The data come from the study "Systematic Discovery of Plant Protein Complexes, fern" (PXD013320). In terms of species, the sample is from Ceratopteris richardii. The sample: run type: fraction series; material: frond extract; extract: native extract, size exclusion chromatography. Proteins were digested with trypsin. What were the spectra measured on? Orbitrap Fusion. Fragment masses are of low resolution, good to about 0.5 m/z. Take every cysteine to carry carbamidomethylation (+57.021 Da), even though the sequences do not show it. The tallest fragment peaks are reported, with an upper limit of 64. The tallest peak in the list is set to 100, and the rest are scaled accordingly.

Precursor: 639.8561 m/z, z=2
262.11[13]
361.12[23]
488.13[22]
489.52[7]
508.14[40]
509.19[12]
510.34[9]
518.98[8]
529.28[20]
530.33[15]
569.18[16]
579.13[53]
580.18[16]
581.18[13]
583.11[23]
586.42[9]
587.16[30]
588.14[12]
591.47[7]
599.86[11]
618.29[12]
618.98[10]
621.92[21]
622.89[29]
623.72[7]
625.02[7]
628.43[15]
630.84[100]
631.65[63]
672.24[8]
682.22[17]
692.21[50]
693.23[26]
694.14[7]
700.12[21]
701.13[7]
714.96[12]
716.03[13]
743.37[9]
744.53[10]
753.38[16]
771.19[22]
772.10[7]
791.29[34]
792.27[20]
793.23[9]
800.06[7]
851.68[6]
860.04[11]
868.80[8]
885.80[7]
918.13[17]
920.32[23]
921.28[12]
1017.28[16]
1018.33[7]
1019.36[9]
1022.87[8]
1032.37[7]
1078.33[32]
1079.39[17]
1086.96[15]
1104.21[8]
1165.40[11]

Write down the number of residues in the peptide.
Length: 12 residues.

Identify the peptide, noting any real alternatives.
* ISGTEVLAFVSR (confident)

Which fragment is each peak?
mz,ion
262.11,y2
361.12,y3
508.14,y4
579.13,y5
692.21,y6
791.29,y7
920.32,y8
1078.33,y10
1165.40,y11
583.11,y11 2+
488.13,b5
587.16,b6
700.12,b7
771.19,b8
1017.28,b10
569.18,b6-H2O
682.22,b7-H2O
672.24,a7
630.84,precursor-H2O 2+
509.19,y4 isotope
580.18,y5 isotope
588.14,b6 isotope
693.23,y6 isotope
701.13,b7 isotope
772.10,b8 isotope
792.27,y7 isotope
921.28,y8 isotope
1018.33,b10 isotope
1079.39,y10 isotope

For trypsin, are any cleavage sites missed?
No site was missed.

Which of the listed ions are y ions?
y2, y3, y4, y5, y6, y7, y8, y10 and y11.